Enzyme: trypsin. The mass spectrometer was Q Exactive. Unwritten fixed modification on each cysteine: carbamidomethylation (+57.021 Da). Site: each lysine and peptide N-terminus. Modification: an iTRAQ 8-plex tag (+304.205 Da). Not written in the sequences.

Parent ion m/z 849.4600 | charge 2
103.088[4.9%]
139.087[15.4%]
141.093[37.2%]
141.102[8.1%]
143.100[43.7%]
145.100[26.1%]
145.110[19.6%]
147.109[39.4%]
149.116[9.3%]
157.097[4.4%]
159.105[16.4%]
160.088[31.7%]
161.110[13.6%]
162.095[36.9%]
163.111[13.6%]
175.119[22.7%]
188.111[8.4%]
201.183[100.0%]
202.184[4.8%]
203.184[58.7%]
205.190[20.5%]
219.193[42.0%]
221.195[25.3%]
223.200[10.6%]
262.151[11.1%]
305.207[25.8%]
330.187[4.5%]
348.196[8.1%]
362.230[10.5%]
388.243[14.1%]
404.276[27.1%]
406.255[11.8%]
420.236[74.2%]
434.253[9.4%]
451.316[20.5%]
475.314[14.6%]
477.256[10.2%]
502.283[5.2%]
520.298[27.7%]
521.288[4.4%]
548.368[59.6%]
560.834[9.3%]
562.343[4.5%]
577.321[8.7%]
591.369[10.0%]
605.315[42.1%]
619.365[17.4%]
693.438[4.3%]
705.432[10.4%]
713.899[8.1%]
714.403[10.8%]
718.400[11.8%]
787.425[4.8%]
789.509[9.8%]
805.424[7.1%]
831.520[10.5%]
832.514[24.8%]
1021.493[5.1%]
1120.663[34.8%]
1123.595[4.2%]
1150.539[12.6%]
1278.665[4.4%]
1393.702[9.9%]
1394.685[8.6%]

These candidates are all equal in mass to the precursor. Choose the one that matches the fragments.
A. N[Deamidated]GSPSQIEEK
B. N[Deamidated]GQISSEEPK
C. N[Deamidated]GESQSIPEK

N[Deamidated]GQISSEEPK, listed as B. Matched b and y ion counts: 4 for A, 10 for B and 5 for C.

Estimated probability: 99%
Assignments: 305.207 is whole tag; 420.236 is b1; 451.316 is y1; 477.256 is b2; 548.368 is y2; 577.321 is a3; 605.315 is b3; 718.400 is b4; 787.425 is b5-H2O; 805.424 is b5; 1021.493 is b7; 1150.539 is b8; 1278.665 is y9